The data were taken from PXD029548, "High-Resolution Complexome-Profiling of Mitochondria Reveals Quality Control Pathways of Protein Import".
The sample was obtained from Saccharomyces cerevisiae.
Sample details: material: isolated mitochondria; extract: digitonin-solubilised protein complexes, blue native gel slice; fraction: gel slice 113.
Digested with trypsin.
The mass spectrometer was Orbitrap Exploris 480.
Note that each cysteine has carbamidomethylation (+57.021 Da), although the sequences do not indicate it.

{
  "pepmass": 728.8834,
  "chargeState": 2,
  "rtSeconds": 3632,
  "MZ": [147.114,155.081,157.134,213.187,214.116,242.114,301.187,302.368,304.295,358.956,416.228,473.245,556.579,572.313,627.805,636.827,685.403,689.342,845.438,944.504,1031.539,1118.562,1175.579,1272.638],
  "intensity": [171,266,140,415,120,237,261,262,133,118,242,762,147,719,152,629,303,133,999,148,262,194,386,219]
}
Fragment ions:
y4 416.228
y5 +G 473.245
y6 +V 572.313
y7 +I 685.403
y8 +C 845.438
y9 +V 944.504
y10 +S 1031.539
y11 +S 1118.562
y12 +G 1175.579
y13 +P 1272.638
y13++ 636.827
y13-H2O++ 627.805
a2 157.134
int(PG) 155.081
int(PGS) 242.114
First choice: IAPGSSVCIVGPSGR, 99%
Error: +1.3 ppm
Share of listed intensity explained: 76%
Bonds covered: 10 of 14
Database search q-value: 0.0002
Protein match: ATP-dependent permease MDL2, mitochondrial (MDL2, P33311)
Organism: Saccharomyces cerevisiae
Precursor neutral mass: 1455.752 Da